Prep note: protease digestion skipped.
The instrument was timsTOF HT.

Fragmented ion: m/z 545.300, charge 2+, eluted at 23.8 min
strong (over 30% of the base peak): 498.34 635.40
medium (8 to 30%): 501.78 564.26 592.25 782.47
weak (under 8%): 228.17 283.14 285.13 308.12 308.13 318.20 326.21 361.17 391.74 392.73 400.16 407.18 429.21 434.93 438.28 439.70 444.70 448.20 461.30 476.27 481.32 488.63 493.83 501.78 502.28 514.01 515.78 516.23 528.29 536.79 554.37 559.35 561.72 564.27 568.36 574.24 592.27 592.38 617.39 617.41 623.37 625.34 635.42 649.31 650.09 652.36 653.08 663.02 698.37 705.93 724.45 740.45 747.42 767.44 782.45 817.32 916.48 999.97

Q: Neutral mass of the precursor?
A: Take the m/z, subtract 1.00728, multiply what remains by 2, and you get 1088.585 Da.

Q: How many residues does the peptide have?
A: The peptide is 9 residues long.

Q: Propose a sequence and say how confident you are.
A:
* SGYFHPLLR, 0.99

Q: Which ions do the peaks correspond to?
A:
y4 498.34
y5 635.40
y5++ 318.20
y6 782.47
y6++ 391.74
y8++ 501.78
b3 308.13
b5 592.25
y4-NH3 481.32
b5-H2O 574.24
a5 564.26
prec-NH3++ 536.79
internal FH 285.13
internal YFH 448.20

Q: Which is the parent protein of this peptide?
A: Delta-aminolevulinic acid dehydratase (Alad, P10518), residues 9 to 17.

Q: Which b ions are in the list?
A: b3 and b5.